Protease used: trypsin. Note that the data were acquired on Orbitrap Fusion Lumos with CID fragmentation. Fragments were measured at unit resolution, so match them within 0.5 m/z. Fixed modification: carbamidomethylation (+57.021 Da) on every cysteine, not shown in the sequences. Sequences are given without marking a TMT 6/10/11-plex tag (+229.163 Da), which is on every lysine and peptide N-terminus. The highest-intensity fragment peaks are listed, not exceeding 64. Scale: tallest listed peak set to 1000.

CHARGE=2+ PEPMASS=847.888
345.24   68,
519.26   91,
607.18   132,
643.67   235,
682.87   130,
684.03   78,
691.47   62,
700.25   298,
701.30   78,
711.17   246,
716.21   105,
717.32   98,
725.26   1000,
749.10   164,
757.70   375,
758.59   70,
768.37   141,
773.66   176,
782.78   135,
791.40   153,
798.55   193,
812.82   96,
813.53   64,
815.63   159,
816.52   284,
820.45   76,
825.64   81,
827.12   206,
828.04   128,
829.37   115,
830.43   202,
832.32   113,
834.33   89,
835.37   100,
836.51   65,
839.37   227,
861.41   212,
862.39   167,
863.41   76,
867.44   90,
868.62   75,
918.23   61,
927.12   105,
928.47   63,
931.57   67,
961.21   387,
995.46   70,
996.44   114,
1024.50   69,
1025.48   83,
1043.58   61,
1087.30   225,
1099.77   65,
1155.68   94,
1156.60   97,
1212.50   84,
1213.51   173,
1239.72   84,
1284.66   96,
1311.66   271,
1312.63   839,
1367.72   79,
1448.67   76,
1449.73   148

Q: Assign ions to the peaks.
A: 834.33 y7+, 345.24 b1+ +D, 519.26 b3+ +SS, 861.41 b7+, 1024.50 b8+ +Y, 1155.68 b9+ +M, 1212.50 b10+ +G, 1311.66 b11+ +V, 1448.67 b12+ +H, 725.26 b12++, 931.57 y8-H2O+

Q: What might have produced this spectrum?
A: DSSLGGDYMGVHPM
Confidence: very strong

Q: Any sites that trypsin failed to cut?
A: No missed cleavages.

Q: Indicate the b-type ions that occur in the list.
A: b1, b3, b7, b8, b9, b10, b11 and b12.